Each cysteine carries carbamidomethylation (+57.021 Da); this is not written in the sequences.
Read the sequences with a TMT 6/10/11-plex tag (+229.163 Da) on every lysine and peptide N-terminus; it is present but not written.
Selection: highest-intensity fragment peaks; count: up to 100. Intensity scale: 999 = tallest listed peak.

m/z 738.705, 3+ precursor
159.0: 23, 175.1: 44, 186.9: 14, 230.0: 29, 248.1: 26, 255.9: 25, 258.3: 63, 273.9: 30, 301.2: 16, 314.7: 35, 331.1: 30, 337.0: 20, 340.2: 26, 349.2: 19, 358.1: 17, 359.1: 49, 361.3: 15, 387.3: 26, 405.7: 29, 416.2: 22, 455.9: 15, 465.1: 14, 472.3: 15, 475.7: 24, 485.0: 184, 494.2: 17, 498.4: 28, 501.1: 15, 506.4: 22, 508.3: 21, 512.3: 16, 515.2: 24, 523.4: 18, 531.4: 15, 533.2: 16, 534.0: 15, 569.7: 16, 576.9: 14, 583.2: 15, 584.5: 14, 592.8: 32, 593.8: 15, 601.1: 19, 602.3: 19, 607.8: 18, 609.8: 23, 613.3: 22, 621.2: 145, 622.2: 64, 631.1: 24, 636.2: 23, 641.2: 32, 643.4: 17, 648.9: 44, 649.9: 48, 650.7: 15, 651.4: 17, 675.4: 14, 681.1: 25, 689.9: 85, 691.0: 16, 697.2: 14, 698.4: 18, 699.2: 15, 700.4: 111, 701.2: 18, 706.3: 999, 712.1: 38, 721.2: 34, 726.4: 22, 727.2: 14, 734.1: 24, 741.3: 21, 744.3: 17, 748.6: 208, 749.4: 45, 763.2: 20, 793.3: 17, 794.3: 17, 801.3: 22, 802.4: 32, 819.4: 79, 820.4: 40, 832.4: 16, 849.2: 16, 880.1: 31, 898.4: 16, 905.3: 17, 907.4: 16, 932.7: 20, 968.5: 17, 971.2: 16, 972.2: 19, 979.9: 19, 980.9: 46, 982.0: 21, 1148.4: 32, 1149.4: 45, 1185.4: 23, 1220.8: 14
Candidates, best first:
1. EFDPTITDASLS[Phospho]LPSRR (0.80)
2. EFDPTITDAS[Phospho]LSLPSRR (0.10)
3. EFDPTITDASLSLPS[Phospho]RR (0.05)
Protein's organism: Homo sapiens; Observed mass: 2213.093 Da
Explained peaks, taking the likeliest candidate: {"y1": 175.1, "y4": 515.2, "y5(2+)": 314.7, "y8(2+)": 498.4, "b1": 359.1, "b3": 621.2, "b5": 819.4, "b8": 1148.4, "y7-H3PO4(2+)": 405.7, "y9-H3PO4": 968.5, "y9-H3PO4(2+)": 485.0, "y11-H3PO4(2+)": 592.8, "b4-H2O or y13-H3PO4(2+)": 700.4, "y14-H3PO4(2+) or y13(2+)": 748.6, "prec-H3PO4(3+)": 706.3, "b3+i": 622.2, "b5+i": 820.4}

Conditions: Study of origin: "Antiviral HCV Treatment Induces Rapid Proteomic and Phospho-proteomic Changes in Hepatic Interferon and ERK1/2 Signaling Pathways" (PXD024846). The sample was taken from Homo sapiens. The sample: material: liver biopsy; clinical group: chronic hepatitis C virus infection; treatment: before and after direct-acting antiviral therapy mixed in TMT plex. Measurements were performed with Orbitrap Fusion as the instrument. Expect fragment mass errors of up to 0.5 m/z.